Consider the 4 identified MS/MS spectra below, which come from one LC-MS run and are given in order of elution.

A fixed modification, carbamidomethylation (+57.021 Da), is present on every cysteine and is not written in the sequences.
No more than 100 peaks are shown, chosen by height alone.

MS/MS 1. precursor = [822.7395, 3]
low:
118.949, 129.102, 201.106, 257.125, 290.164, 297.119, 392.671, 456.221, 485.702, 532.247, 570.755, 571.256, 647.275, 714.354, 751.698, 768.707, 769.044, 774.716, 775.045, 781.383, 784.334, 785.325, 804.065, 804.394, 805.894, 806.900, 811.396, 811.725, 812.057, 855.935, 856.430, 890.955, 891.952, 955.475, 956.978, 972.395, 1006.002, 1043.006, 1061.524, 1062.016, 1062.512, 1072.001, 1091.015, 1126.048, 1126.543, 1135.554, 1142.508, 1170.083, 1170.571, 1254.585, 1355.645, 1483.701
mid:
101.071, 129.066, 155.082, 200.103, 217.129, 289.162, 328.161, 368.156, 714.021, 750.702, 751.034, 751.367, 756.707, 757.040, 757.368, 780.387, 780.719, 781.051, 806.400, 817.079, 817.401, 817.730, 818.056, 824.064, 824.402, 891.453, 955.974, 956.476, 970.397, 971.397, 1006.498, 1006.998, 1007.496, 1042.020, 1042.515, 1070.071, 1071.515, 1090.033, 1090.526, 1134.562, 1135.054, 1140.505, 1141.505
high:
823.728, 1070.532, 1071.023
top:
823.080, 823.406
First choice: GAAQGATEAVKQTLGLGEHDQDNR
Certainty: 99%
Next best: none found
Modifications: none
Peaks accounted for: a2 at 101.071, b2 at 129.066, b3 at 200.103, b3 isotope at 201.106, int(AQG) at 257.125, y2 at 289.162, y2 isotope at 290.164, b4 at 328.161, b5-NH3 at 368.156, y6++ at 392.671, b6 at 456.221, y8++ at 485.702, y4 at 532.247, y10++ at 570.755, y10++ isotope at 571.256, y5 at 647.275, y6 at 784.334, y14++ at 805.894, y16++ at 890.955, y17++ at 955.475, y8 at 970.397, y8 isotope at 971.397, y8 2nd isotope at 972.395, y18++ at 1006.002, y10 at 1140.505, y10 isotope at 1141.505, y10 2nd isotope at 1142.508

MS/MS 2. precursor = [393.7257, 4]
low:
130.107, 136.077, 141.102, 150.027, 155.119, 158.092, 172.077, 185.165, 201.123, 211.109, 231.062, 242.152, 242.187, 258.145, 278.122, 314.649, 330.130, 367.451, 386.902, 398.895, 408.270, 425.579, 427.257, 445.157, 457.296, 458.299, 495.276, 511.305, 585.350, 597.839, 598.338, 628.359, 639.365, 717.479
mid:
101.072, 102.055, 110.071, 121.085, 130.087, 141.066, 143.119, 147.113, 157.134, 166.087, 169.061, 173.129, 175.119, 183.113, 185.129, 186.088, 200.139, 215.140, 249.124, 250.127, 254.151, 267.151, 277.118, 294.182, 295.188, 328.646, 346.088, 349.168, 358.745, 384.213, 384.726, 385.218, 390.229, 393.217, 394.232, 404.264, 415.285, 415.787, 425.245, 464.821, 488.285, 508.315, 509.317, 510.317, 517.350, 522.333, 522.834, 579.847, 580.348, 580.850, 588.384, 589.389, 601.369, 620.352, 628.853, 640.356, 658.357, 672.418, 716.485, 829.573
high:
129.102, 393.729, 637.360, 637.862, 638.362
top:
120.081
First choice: ANLDDDVIKALTKR
Certainty: 99%
Next best: none found
Modifications: none
Peaks accounted for: a2 at 158.092, b2-NH3 at 169.061, y1 at 175.119, b2 at 186.088, int(DDV) at 330.130, int(DDD) at 346.088, y6++ at 358.745, y10+++ at 386.902, precursor++++ at 393.729, y3 at 404.264, y7++ at 415.285, y7++ isotope at 415.787, y11+++ at 425.245, y11+++ isotope at 425.579, int(DDDV) at 445.157, y8++ at 464.821, y4 at 517.350, y9++ at 522.333, y9++ isotope at 522.834, y10++ at 579.847, y10++ isotope at 580.348, y10++ 2nd isotope at 580.850, y5 at 588.384, y5 isotope at 589.389, y11-H2O++ at 628.359, y11-NH3++ at 628.853, y11++ at 637.360, y11++ isotope at 637.862, y11++ 2nd isotope at 638.362, y6 at 716.485, y7 at 829.573

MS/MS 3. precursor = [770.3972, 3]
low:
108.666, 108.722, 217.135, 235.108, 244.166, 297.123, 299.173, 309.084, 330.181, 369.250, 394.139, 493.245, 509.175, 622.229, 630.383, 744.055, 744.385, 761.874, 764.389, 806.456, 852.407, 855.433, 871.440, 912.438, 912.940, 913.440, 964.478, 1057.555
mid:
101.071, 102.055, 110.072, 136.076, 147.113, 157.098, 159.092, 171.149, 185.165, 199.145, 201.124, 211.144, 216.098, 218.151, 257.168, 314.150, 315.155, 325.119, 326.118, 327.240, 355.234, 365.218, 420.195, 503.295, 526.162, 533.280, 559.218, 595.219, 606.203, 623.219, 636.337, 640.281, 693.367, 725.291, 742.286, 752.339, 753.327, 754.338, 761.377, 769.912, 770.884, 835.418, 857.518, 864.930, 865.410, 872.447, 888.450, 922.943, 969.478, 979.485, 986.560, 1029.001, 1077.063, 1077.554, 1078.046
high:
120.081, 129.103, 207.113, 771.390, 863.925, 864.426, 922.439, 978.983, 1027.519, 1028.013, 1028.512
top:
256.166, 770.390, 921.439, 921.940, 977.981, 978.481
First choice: GVVVIDGSTVRDFVNDEAAFAK
Certainty: 99%
Next best: none found
Modifications: none
Peaks accounted for: imm E at 102.055, imm F at 120.081, a2 at 129.103, y1 at 147.113, b2 at 157.098, int(VV-CO) at 171.149, int(VV) at 199.145, y2-NH3 at 201.124, y2 at 218.151, b3 at 256.166, b3 isotope at 257.168, a4 at 327.240, b4 at 355.234, y3 at 365.218, y6 at 636.337, precursor-H2O+++ at 764.389, y15++ at 835.418, y16++ at 863.925, y16++ isotope at 864.426, y16++ 2nd isotope at 864.930, y8 at 865.410, y17-H2O++ at 912.438, y17-H2O++ isotope at 912.940, y17-H2O++ 2nd isotope at 913.440, y17++ at 921.439, y17++ isotope at 921.940, y17++ 2nd isotope at 922.439, y17++ 3rd isotope at 922.943, y9 at 964.478, y18-NH3++ at 969.478, y18++ at 977.981, y18++ isotope at 978.481, y18++ 2nd isotope at 978.983, y18++ 3rd isotope at 979.485, y19++ at 1027.519, y19++ isotope at 1028.013, y19++ 2nd isotope at 1028.512, y20++ at 1077.063

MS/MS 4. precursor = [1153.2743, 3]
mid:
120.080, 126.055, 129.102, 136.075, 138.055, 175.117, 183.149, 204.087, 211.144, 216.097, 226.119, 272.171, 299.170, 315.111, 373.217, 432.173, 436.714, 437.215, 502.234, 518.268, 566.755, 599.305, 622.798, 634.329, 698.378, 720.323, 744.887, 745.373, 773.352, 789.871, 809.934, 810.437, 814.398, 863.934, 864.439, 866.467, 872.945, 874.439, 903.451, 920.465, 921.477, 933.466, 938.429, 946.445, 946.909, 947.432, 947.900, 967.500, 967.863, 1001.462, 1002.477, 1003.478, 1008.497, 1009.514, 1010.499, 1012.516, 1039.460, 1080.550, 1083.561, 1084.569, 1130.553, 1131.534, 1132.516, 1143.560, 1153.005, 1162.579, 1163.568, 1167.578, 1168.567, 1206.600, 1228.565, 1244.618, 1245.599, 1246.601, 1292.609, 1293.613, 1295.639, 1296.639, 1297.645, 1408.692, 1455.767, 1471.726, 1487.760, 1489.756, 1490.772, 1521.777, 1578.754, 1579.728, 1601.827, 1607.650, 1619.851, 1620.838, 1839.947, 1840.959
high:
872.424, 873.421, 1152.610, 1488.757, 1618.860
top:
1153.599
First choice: SSDFLTYGLKSVSQNVLPLLQSAFDLNFTPR
Certainty: 90%
Next best: none found
Modifications: none
Peaks accounted for: imm F at 120.080, imm Y at 136.075, y1 at 175.117, y2 at 272.171, y3 at 373.217, y5 at 634.329, y14++ at 809.934, y14++ isotope at 810.437, b15++ at 814.398, b16++ at 863.934, b16++ isotope at 864.439, y15++ at 866.467, b17++ at 920.465, y8 at 1009.514, y9 at 1080.550, y10 at 1167.578, y11 at 1295.639, y11 isotope at 1296.639, y11 2nd isotope at 1297.645, y12 at 1408.692, y13 at 1521.777, y14-NH3 at 1601.827, y14 at 1618.860, y14 isotope at 1619.851, b17 at 1839.947, b17 isotope at 1840.959

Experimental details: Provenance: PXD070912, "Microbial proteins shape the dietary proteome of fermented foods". Sample details: material: tempeh; extract: SDS lysate, S-Trap tryptic peptides. The proteins had been digested by trypsin. MS2 spectra: HCD, acquired on Orbitrap Exploris 480.